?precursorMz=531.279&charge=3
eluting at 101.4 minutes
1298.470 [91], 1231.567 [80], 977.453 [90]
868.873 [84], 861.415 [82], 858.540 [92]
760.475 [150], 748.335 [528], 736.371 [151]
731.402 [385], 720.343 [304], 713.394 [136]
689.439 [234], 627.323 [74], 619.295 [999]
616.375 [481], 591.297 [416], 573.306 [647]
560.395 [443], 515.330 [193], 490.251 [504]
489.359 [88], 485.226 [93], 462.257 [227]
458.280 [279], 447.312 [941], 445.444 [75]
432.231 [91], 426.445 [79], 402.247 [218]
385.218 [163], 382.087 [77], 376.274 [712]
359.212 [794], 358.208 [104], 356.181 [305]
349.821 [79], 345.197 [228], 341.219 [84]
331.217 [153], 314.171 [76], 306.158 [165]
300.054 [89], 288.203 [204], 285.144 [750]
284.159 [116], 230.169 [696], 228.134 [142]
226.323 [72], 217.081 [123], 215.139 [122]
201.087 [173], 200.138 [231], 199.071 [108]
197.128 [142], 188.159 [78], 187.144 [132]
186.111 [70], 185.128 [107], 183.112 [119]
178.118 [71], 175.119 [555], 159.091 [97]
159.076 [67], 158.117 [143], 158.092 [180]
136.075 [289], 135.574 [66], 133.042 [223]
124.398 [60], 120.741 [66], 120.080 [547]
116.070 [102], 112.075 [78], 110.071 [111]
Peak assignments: [(175.119, "y1"), (288.203, "y2"), (402.247, "y3"), (515.330, "y4"), (616.375, "y5"), (731.402, "y6"), (359.212, "b1"), (490.251, "b2"), (619.295, "b3"), (748.335, "b4"), (861.415, "b5"), (158.092, "y1-NH3"), (385.218, "y3-NH3"), (713.394, "y6-H2O"), (331.217, "a1"), (462.257, "a2"), (591.297, "a3"), (720.343, "a4"), (341.219, "internal LNI"), (230.169, "whole tag")]
Possible sequences:
1. (tmt)-EMEELDTLNIR 0.99
Modified residues: a TMT 6/10/11-plex tag on the N-terminus | Chemical formula: C64[13C]4H115N16[15N]O24S | Taxon: Homo sapiens | Measured neutral mass: 1590.815 Da | Order not fixed by the main ion series: none

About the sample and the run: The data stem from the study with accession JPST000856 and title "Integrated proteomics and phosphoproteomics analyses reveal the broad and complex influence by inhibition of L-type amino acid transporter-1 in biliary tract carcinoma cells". organism=Homo sapiens. The sample: strain: KKU-100; material: biliary tract cancer cells; extract: whole proteome. Digestion of the proteins employed trypsin. What were the spectra measured on? Q Exactive.